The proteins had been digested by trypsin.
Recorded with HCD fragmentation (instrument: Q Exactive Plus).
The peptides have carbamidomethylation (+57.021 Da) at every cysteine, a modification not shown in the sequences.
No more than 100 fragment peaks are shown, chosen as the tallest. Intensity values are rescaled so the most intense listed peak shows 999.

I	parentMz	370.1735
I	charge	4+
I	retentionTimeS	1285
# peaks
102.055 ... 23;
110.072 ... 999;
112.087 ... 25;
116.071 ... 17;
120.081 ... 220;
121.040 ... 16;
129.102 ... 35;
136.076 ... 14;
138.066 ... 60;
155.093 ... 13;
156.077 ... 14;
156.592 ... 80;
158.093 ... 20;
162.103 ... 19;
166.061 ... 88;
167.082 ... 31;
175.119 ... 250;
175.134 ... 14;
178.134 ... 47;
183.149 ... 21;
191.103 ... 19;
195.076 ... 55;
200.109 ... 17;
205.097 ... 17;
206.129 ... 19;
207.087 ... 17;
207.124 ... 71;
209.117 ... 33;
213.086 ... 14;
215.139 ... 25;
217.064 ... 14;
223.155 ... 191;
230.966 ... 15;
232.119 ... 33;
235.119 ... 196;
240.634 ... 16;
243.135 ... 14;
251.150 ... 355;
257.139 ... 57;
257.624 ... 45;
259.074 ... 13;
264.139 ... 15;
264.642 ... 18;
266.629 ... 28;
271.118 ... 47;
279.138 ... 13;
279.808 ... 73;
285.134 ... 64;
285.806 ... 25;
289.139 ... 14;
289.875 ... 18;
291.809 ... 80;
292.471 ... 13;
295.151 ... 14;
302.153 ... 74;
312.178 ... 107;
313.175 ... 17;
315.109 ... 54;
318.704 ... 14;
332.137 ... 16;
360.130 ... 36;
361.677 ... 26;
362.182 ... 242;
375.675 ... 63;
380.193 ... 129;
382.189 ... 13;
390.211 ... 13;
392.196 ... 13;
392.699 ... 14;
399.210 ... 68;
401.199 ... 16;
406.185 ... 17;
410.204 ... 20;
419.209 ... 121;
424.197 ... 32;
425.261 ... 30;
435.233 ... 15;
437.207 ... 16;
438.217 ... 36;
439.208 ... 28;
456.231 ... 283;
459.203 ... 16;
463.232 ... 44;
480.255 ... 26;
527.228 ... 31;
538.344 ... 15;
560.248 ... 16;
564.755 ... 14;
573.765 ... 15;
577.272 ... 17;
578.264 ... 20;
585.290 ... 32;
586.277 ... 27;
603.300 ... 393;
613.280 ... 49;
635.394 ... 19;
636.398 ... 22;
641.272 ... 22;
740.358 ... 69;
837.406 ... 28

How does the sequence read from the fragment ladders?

Precursor: m/z 370.1735; charge: 4+; neutral mass: 1476.665 Da.

We read the y series from the C-terminus, starting from water plus a proton (19.018):
y1 175.119: +156.101 = R
y2 312.178: +137.059 = H
y3 399.210: +87.032 = S
y4 456.231: +57.021 = G
y5 603.300: +147.069 = F
y6 740.358: +137.058 = H
y7 837.406: +97.048 = P
The whole peptide (MH+) lies 640.27 above the last y ion, matching an unread stretch

b ladder (N-terminus first), start = proton (1.007):
b2 251.150: +250.143 = tentatively H + L/I, order unknown
b3 380.193: +129.043 = E
b4 527.228: +147.035 = M(+15.99)
b5 641.272: +114.044 = N

So far the sequence reads <250.143>EM(ox)NPHFGSHR, with masses in place of the unread parts.

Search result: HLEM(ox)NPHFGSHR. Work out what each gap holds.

- HL: calculated 250.143, observed 250.143
Its calculated mass is 1476.668 Da, and the precursor gives 1476.665.

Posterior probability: 0.99
Labelled peaks: imm. H = 110.072, y5 = 603.300, b2 = 251.150, y4 = 456.231, y1 = 175.119, b3-H2O = 362.182, imm. F = 120.081, int(PH) = 235.119, a2 = 223.155, b3 = 380.193, y7++ = 419.209, y2 = 312.178, y2++ = 156.592, y5++ = 302.153, y7+++ = 279.808, int(PH-CO) = 207.124, y6 = 740.358, y3 = 399.210, int(HF) = 285.134, int(HF-CO) = 257.139, a5 = 613.280, b4-CH4SO = 463.232, y4-H2O = 438.217, y5-H2O = 585.290, b4 = 527.228, y4-NH3 = 439.208, y7 = 837.406, y5-NH3 = 586.277, y6-H2O++ = 361.677, imm. R-NH3 = 112.087, int(LE-CO) = 215.139, imm. E = 102.055, b5 = 641.272, y1-NH3 = 158.093, y7-H2O++ = 410.204, y3-H2O++ = 191.103, b5-CH4SO = 577.272, y3++ = 200.109, int(FG) = 205.097, int(LE) = 243.135, y2-NH3 = 295.151, int(PHF) = 382.189